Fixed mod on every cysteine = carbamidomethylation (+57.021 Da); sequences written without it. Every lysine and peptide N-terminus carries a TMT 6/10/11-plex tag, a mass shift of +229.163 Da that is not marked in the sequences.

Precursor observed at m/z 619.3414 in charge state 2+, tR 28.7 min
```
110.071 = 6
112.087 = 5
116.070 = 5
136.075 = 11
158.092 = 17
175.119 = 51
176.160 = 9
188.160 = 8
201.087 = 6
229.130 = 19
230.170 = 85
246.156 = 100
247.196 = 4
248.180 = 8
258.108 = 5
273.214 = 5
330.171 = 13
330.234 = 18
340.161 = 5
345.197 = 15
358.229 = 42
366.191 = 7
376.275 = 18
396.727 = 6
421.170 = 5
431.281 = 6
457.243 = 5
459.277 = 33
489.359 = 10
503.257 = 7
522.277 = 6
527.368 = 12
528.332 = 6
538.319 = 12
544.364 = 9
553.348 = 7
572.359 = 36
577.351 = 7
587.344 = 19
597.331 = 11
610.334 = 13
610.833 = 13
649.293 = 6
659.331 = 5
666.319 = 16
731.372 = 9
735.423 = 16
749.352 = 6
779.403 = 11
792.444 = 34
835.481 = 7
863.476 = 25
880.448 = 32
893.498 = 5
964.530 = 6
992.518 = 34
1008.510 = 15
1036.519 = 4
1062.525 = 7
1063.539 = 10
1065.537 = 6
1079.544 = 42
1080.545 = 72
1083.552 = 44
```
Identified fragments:
175.119: y1 +R
246.156: y2 +A
503.257: y5 +GAE
666.319: y6 +Y
779.403: y7 +I
880.448: y8 +T
358.229: b1 +Q
459.277: b2 +T
572.359: b3 +I
735.423: b4 +Y
792.444: b5 +G
863.476: b6 +A
992.518: b7 +E
158.092: y1-17
229.130: y2-17
649.293: y6-17
330.234: a1
431.281: a2
544.364: a3
835.481: a6
964.530: a7
610.334: precursor-18^2
201.087: AE internal
258.108: GAE internal
421.170: YGAE internal
112.087: imm R-17
136.075: imm Y
230.170: tag ion
610.833: precursor-18^2 iso1
Candidate: QTIYGAEAR, 99%
Precursor error: +1.4 ppm; Explained intensity: 61%; Measured neutral mass: 1236.668 Da; Stretches of unproven order: none

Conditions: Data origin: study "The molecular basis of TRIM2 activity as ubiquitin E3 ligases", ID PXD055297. The study covers Homo sapiens and Mus musculus. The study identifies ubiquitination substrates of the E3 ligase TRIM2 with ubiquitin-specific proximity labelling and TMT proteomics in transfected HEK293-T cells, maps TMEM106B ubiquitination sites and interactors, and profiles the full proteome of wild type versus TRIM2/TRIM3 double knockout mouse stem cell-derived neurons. Sample details: method: TMT isobaric labelling, high pH reversed-phase fractionation, nanoLC-MS/MS DDA; fraction: fraction 7. For digestion, trypsin was used. Frag. method: HCD.